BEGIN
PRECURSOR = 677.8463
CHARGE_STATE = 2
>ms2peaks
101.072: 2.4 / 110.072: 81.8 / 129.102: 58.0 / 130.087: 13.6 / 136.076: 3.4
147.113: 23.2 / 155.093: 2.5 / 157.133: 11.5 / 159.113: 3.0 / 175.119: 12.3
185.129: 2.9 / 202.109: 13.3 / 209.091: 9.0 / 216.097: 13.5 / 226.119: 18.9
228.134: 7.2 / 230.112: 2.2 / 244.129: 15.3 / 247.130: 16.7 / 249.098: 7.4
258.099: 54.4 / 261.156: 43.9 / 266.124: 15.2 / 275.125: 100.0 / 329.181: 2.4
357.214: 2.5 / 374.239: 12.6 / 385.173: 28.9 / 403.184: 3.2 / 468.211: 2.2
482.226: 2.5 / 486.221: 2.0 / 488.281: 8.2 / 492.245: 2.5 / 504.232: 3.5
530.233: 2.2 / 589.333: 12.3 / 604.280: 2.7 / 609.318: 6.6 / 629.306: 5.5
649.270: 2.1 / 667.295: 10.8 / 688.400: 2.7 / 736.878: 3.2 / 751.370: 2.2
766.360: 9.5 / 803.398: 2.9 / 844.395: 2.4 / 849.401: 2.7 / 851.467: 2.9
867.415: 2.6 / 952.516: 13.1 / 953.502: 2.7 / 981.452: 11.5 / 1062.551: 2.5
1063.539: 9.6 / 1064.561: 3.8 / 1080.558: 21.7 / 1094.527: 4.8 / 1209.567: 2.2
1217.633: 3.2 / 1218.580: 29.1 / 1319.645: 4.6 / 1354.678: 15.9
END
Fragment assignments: y1 +K = 147.113, y2 +N = 261.156, y3 +L = 374.239, y4 +N = 488.281, y5 +T = 589.333, y6 +V = 688.400, y7 +Y = 851.467, y8 +T = 952.516, y9 +Q = 1080.558, y10 +H = 1217.633, y10++ = 609.318, b2 +HH = 275.125, b3 +Q = 403.184, b4 +T = 504.232, b5 +Y = 667.295, b6 +V = 766.360, b7 +T = 867.415, b8 +N = 981.452, b9 +L = 1094.527, y1-H2O = 129.102, y1-NH3 = 130.087, y2-NH3 = 244.129, y3-NH3 = 357.214, y9-H2O = 1062.551, y9-NH3 = 1063.539, b3-H2O = 385.173, b4-H2O = 486.221, b7-H2O = 849.401, b8-H2O++ = 482.226, a2 = 247.130, precursor = 1354.678, internal TN = 216.097, internal NL = 228.134, internal QT = 230.112, internal HQ = 266.124, internal TNL = 329.181, internal QTYV = 492.245, internal HQTY = 530.233, immonium Q = 101.072, immonium H = 110.072, immonium Y = 136.076
Candidate: HHQTYVTNLNK (0.99)
Modified residues: none | Elemental formula: C59H91N19O18 | Precursor mass error: -0.7 ppm | Matched intensity: 75% | Bond coverage: 10 of 10 | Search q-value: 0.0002 | Protein match: Superoxide dismutase (BJF96_g6510, A0A2J8FSM9) | Protein positions: 31-41 | Protein's organism: Verticillium dahliae | Observed mass: 1353.678 Da

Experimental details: Source species: Verticillium dahliae JR2. The protein sample was treated with trypsin for digestion. Analysis was carried out on Q Exactive HF. The software merged each recognised isotope cluster into one peak at charge 1.